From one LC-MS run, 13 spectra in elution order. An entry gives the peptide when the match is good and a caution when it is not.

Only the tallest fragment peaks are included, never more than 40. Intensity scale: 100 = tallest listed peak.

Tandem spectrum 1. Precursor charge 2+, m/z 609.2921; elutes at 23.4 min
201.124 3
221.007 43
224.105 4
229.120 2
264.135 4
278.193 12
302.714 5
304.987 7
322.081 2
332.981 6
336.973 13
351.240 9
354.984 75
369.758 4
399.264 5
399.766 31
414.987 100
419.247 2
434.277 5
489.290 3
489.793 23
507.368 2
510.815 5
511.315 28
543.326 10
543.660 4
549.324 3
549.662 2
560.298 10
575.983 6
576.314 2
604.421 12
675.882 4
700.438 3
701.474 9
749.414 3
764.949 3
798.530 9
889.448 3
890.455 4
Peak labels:
  507.368 y4
  604.421 y5
  302.714 y5++
  701.474 y6
  351.240 y6++
  798.530 y7
  399.766 y7++
  434.277 y8-H3PO4++
  322.081 b3-H3PO4
Call: T(+79.97)AS(+79.97)PPPPPK(+4.03)R(+6.02), probability 99%

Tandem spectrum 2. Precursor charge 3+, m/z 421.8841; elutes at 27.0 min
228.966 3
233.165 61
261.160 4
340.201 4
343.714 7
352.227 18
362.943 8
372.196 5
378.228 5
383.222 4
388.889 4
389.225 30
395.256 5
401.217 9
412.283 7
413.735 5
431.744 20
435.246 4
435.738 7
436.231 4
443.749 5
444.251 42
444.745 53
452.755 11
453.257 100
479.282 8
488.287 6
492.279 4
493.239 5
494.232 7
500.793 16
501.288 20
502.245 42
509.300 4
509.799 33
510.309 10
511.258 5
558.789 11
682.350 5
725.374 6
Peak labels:
  401.217 y5++
  502.245 y7++
  558.789 y8++
  261.160 b2
  412.283 y3-H3PO4
  493.239 y3-NH3
  352.227 y5-H3PO4++
  453.257 y7-H3PO4++
  509.799 y8-H3PO4++
  233.165 a2
  389.225 prec-H3PO4+++
  494.232 SDR(+6.02)E internal
Call: FISDR(+6.02)ES(+79.97)R(+6.02)R(+6.02), probability 99%

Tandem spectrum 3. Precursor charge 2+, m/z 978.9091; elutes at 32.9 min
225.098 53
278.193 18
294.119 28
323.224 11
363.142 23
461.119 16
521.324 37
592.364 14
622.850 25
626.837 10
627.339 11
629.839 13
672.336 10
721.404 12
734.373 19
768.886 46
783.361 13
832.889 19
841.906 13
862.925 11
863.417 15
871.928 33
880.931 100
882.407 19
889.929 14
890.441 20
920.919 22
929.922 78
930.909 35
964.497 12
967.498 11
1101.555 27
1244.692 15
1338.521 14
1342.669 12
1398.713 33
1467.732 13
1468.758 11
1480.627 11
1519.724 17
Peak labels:
  323.224 y3
  521.324 y5
  592.364 y6
  721.404 y7
  964.497 y9
  1101.555 y10
  1398.713 y13
  783.361 y14++
  225.098 b2
  1467.732 y14-H3PO4
  734.373 y14-H3PO4++
  294.119 b3-H3PO4
  461.119 b4-H3PO4
  1338.521 b12-H3PO4
  929.922 prec-H3PO4++
Call: SHS(+79.97)S(+79.97)PSLHQDEAPTTAK(+4.03), probability 90%; or S(+79.97)HSS(+79.97)PSLHQDEAPTTAK(+4.03), probability 10%

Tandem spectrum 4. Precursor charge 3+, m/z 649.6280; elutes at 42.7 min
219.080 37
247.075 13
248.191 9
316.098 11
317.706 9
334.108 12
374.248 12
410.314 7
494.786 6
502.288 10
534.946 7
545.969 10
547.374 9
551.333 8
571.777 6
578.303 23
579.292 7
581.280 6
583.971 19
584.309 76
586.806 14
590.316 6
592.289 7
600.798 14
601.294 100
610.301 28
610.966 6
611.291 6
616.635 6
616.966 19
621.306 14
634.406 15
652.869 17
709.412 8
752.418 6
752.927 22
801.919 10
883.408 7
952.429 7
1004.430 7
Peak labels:
  248.191 y2
  410.314 y3
  547.374 y4
  634.406 y5
  317.706 y5++
  374.248 y6++
  247.075 b2
  334.108 b3
  494.786 y9-H3PO4++
  801.919 y14-H3PO4++
  316.098 b3-H2O
  219.080 a2
  616.966 prec-H3PO4+++
Call: DMSLK(+4.03)DS(+79.97)GS(+79.97)DLSHR(+6.02)PK(+4.03), probability 70%; or DMS(+79.97)LK(+4.03)DSGS(+79.97)DLSHR(+6.02)PK(+4.03), probability 25%

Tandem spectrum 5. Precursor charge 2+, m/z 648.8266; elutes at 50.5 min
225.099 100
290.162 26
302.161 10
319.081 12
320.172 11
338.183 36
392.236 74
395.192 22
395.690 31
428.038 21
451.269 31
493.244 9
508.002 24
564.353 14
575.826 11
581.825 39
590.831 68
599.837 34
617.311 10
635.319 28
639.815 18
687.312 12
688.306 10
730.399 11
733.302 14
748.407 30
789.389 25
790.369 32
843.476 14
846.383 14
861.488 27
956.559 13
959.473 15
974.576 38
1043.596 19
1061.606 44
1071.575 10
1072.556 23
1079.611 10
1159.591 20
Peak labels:
  392.236 y3
  733.302 y6
  846.383 y7
  959.473 y8
  1072.556 y9
  1159.591 y10
  225.099 b2
  338.183 b3
  451.269 b4
  564.353 b5
  635.319 y6-H3PO4
  748.407 y7-H3PO4
  861.488 y8-H3PO4
  974.576 y9-H3PO4
  1061.606 y10-H3PO4
  320.172 b3-H2O
  599.837 prec-H3PO4++
  639.815 prec-H2O++
Call: HSLLLSSS(+79.97)PNR(+6.02), probability 85%; or HSLLLSS(+79.97)SPNR(+6.02), probability 5%

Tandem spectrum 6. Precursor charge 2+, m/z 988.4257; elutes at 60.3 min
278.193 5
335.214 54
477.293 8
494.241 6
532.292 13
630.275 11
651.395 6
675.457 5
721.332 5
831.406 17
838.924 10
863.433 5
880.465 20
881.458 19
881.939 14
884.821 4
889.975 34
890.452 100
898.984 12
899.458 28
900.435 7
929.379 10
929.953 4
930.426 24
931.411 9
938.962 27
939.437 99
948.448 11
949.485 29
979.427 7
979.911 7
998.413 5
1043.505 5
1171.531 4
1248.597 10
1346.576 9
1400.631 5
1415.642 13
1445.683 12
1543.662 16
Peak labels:
  335.214 y3
  630.275 y6
  929.379 y9
  651.395 b5
  880.465 b7
  1346.576 b11
  532.292 y6-H3PO4
  831.406 y9-H3PO4
  998.413 y10-H3PO4
  863.433 b7-NH3
  949.485 b8-H3PO4
  1248.597 b11-H3PO4
  1543.662 b14-H3PO4
  939.437 prec-H3PO4++
  979.427 prec-H2O++
  979.911 prec-NH3++
Call: R(+6.02)LFVENDS(+79.97)PSDGGT(+79.97)PGR(+6.02), probability 90%

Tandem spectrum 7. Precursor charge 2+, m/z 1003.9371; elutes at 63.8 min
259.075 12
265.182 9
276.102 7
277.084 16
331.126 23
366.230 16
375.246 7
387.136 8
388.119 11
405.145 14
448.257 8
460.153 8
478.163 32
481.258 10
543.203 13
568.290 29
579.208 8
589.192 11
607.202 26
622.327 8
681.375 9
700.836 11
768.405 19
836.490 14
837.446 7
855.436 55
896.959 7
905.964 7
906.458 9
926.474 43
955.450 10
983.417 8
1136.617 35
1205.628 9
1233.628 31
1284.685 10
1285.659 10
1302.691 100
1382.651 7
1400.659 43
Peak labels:
  265.182 y2
  366.230 y3
  481.258 y4
  568.290 y5
  681.375 y6
  768.405 y7
  855.436 y8
  926.474 y9
  1136.617 y11
  1400.659 y13
  700.836 y13++
  331.126 b3
  478.163 b4
  607.202 b5
  1205.628 y12-H3PO4
  1302.691 y13-H3PO4
  1382.651 y13-H2O
  460.153 b4-H2O
  543.203 b5-CH4SO
  589.192 b5-H2O
  983.417 b9-H3PO4
  579.208 a5
  259.075 M(+15.99)E-H2O internal
  276.102 QM(+15.99) internal
  277.084 M(+15.99)E internal
  387.136 QM(+15.99)E-H2O internal
  405.145 QM(+15.99)E internal
Call: SDQM(+15.99)EPS(+79.97)PLASSLSDTNK(+4.03), probability 99%

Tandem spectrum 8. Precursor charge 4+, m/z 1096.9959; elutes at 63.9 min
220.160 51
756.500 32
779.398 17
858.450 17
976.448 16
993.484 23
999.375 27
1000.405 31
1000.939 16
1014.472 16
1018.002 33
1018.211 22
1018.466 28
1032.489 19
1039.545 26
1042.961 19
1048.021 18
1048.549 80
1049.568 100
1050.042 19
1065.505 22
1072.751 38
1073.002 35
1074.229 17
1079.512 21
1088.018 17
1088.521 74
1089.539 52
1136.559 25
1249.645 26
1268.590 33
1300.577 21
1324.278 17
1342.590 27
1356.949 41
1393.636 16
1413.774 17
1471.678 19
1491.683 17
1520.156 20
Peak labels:
  1520.156 y25++
  1356.949 y36+++
  220.160 b2
  1079.512 b11
  1136.559 b12
  1249.645 b13
  1393.636 y12-H3PO4
Call: SK(+4.03)PAPSESAGYGIPLK(+4.03)DGDEK(+4.03)T(+79.97)DEEAEGPYS(+79.97)DNEM(+15.99)LTHK(+4.03), probability 20%; or SK(+4.03)PAPSESAGYGIPLK(+4.03)DGDEK(+4.03)T(+79.97)DEEAEGPYSDNEM(+15.99)LT(+79.97)HK(+4.03), probability 20%; or SK(+4.03)PAPSESAGYGIPLK(+4.03)DGDEK(+4.03)TDEEAEGPYS(+79.97)DNEM(+15.99)LT(+79.97)HK(+4.03), probability 10%

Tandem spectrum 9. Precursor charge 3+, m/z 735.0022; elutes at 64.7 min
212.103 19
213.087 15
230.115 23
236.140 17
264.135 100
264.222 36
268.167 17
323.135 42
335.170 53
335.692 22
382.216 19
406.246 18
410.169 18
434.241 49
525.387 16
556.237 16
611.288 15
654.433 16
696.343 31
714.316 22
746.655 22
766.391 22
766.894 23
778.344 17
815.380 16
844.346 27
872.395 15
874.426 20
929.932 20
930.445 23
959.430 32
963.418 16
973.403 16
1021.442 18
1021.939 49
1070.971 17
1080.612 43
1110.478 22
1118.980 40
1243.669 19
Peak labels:
  264.222 y2
  525.387 y4
  654.433 y5
  815.380 y13++
  230.115 b2
  1080.612 y9-H3PO4
  1243.669 y10-H3PO4
  766.391 y13-H3PO4++
  874.426 y15-H3PO4++
  212.103 b2-H2O
  213.087 b2-NH3
  556.237 b5-H2O
  844.346 b8-H2O
  766.894 y13-H3PO4++ isotope
Call: QTQSESSNYDS(+79.97)ELEK(+4.03)EIK(+4.03), probability 85%

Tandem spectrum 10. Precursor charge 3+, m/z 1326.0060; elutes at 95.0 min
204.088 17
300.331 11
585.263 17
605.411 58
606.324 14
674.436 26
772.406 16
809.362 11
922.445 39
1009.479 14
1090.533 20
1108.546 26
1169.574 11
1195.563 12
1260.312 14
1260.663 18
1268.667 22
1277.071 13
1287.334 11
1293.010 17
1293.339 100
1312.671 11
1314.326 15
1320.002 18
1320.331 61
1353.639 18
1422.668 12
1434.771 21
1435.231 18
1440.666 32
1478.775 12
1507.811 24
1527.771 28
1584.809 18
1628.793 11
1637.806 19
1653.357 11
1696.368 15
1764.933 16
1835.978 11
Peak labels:
  605.411 y5
  772.406 y6
  1507.811 y13
  1764.933 y16
  1835.978 y17
  1268.667 y25++
  1527.771 y31++
  1696.368 y34++
  585.263 b5
  809.362 b7
  922.445 b8
  1009.479 b9
  1108.546 b10
  1195.563 b11
  1353.639 b13
  1440.666 b14
  674.436 y6-H3PO4
  1478.775 y31-H3PO4++
  1090.533 b10-H2O
  1422.668 b14-H2O
  1293.339 prec-H3PO4+++
  1320.002 prec-H2O+++
  1320.331 prec-NH3+++
Call: NQENVSHLSVSSASPTSSVASAAGSITSSSLQK(+4.03)S(+79.97)PTLLR(+6.02), probability 85%

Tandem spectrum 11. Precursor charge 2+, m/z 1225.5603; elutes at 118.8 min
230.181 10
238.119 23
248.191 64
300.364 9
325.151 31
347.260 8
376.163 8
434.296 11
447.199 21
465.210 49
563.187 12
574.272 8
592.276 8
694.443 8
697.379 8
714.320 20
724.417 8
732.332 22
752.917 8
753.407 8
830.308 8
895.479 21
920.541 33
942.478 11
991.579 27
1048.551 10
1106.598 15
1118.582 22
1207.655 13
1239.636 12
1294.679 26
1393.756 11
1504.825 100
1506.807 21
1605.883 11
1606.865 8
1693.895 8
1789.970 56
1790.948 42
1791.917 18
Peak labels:
  248.191 y2
  347.260 y3
  434.296 y4
  694.443 y6
  920.541 y8
  991.579 y9
  1106.598 y10
  1207.655 y11
  1294.679 y12
  1504.825 y14
  752.917 y14++
  1605.883 y15
  1789.970 y17
  895.479 y17++
  230.181 y2-H2O
  238.119 b3-H3PO4
  325.151 b4-H3PO4
  563.187 b6-H3PO4
Call: S(+79.97)APSS(+79.97)APSTPLSTDAPEFLSVPK(+4.03), probability 65%; or SAPS(+79.97)S(+79.97)APSTPLSTDAPEFLSVPK(+4.03), probability 20%; or S(+79.97)APS(+79.97)SAPSTPLSTDAPEFLSVPK(+4.03), probability 15%

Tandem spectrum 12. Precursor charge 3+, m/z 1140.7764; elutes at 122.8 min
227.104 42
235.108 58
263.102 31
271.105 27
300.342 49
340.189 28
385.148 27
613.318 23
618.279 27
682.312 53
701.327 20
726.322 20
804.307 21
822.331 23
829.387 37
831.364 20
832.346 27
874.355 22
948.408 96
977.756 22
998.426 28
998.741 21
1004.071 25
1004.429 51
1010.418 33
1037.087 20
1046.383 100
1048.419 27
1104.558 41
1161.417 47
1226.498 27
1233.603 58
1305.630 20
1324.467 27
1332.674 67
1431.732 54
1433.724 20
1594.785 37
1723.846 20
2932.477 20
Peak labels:
  1046.383 y8
  1161.417 y9
  1324.467 y10
  832.346 y13++
  263.102 b2
  948.408 y8-H3PO4
  1226.498 y10-H3PO4
  874.355 y14-NH3++
  804.307 b7-H3PO4
  235.108 a2
  618.279 PELYD internal
Call: DFET(+79.97)EAEDESIYFTPELYDPEDT(+79.97)DEEK(+4.03), probability 30%; or DFETEAEDESIYFT(+79.97)PELYDPEDT(+79.97)DEEK(+4.03), probability 20%; or DFETEAEDES(+79.97)IYFTPELYDPEDT(+79.97)DEEK(+4.03), probability 10%

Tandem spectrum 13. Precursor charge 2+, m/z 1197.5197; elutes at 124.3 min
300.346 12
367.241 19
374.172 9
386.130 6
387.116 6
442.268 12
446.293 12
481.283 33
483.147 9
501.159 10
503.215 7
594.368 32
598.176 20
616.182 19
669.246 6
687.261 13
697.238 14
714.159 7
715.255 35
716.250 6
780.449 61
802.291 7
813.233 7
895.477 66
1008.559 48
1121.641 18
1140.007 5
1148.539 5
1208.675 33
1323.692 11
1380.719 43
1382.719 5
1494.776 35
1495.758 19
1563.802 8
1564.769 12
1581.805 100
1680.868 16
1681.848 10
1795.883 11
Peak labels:
  367.241 y3
  481.283 y4
  594.368 y5
  780.449 y6
  895.477 y7
  1008.559 y8
  1121.641 y9
  1208.675 y10
  1323.692 y11
  1380.719 y12
  1494.776 y13
  1581.805 y14
  1680.868 y15
  1795.883 y16
  714.159 b7
  813.233 b8
  1563.802 y14-H2O
  1564.769 y14-NH3
  386.130 b5-H3PO4
  501.159 b6-H3PO4
  616.182 b7-H3PO4
  715.255 b8-H3PO4
  802.291 b9-H3PO4
  1148.539 prec-H3PO4++
Call: GGDS(+79.97)SDDVSNGDSIIDWLNSVR(+6.02), probability 50%; or GGDSS(+79.97)DDVSNGDSIIDWLNSVR(+6.02), probability 50%

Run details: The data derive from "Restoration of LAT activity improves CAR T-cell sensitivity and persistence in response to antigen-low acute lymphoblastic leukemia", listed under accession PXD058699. Organism(s): Homo sapiens. The sample: strain: Jurkat (CD22BBz CAR clone) co-incubated with NALM6; material: cells; time: 15 min co-incubation; extract: phosphopeptides (TiO2 and Fe-NTA enrichment); fraction: high pH fraction 11. Digested with trypsin. MS/MS on Q Exactive HF-X, fragmentation by HCD.